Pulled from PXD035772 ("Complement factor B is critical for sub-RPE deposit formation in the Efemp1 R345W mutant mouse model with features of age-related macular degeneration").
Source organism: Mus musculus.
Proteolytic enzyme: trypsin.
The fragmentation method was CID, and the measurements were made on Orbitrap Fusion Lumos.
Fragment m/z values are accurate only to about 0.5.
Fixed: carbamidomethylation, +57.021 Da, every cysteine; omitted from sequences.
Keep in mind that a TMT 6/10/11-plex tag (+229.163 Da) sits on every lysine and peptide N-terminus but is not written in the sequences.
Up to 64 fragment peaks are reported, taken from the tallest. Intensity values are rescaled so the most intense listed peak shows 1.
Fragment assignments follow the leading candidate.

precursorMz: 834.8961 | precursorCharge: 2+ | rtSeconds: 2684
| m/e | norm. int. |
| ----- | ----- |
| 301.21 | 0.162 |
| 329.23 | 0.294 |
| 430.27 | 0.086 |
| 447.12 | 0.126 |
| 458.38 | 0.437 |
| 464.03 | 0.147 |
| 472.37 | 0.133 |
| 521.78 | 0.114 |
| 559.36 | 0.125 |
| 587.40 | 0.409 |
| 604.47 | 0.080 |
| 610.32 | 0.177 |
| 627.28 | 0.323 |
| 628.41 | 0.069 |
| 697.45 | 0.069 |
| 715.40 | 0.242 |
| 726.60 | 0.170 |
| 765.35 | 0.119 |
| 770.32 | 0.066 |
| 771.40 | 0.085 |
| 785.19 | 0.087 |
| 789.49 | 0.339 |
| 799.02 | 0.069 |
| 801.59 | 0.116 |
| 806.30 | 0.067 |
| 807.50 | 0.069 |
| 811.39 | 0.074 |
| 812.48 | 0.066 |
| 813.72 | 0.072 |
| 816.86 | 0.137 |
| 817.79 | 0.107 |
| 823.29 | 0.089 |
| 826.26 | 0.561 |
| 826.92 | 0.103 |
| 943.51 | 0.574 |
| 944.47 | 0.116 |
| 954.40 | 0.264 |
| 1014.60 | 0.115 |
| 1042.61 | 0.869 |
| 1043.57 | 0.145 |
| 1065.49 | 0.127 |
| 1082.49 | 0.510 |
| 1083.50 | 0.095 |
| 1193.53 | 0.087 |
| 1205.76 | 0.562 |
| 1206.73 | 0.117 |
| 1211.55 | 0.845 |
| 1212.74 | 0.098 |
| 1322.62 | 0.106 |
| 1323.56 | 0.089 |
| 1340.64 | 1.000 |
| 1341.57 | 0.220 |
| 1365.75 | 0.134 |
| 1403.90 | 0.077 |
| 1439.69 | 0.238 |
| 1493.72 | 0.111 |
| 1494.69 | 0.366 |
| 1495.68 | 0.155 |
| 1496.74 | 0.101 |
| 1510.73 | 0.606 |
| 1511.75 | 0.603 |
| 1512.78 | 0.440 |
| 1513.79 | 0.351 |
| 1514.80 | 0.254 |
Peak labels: 627.28 y4 | 954.40 y7 | 1082.49 y8 | 1211.55 y9 | 1340.64 y10 | 329.23 b1 | 458.38 b2 | 587.40 b3 | 715.40 b4 | 943.51 b6 | 1042.61 b7 | 1205.76 b8 | 1365.75 b9 | 1494.69 b10 | 447.12 y3-NH3 | 610.32 y4-NH3 | 823.29 y6-NH3 | 1065.49 y8-NH3 | 1193.53 y9-H2O | 1322.62 y10-H2O | 697.45 b4-H2O | 811.39 b5-H2O | 301.21 a1 | 430.27 a2 | 559.36 a3 | 1014.60 a7 | 826.26 parent-H2O++ | 628.41 y4 M+1 | 944.47 b6 M+1 | 1043.57 b7 M+1 | 1083.50 y8 M+1 | 1206.73 b8 M+1 | 1212.74 y9 M+1 | 1341.57 y10 M+1 | 1495.68 b10 M+1
Candidate peptides:
* VEEQNNVYCER 0.99
Mods: only the fixed ones
Chemical formula: C66[13C]4H110N19[15N]O25S
Theoretical neutral mass: 1667.7776 Da
Mass error: +0.0 ppm
Matched intensity: 66%
Bond coverage: 9 of 10
Species: Mus musculus
Precursor neutral mass: 1667.778 Da